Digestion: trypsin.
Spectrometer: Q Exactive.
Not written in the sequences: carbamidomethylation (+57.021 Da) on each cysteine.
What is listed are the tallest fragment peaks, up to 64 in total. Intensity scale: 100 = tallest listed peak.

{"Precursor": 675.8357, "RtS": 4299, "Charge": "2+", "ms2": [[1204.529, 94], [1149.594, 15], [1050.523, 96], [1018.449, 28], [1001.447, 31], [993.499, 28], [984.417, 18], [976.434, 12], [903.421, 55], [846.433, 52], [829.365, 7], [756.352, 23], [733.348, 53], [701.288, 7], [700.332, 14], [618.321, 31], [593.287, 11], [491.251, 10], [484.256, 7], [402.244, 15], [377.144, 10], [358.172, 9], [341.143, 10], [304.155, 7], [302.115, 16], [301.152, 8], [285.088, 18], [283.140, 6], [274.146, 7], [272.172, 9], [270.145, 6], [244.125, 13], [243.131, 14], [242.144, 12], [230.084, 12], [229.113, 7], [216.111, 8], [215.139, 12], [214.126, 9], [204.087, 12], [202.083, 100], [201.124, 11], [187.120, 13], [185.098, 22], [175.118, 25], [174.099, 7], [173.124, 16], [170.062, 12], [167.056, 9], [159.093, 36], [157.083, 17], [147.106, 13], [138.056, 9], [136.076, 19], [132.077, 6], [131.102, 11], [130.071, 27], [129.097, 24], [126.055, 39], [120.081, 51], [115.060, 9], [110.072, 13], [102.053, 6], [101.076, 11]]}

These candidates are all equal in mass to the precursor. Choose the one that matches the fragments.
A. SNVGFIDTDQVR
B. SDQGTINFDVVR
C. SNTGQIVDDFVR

A fits best. Looking at matched b and y ions, we get 11 for A, 1 for B and 3 for C.

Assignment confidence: 99%
Explained peaks:
ion	m/z
Imm-F	120.081
y1	175.118
b2	202.083
b3-H2O	283.140
b3	301.152
b4-NH3	341.143
b4	358.172
y3	402.244
b6	618.321
b7	733.348
y7	846.433
y8	993.499
y9	1050.523
y10	1149.594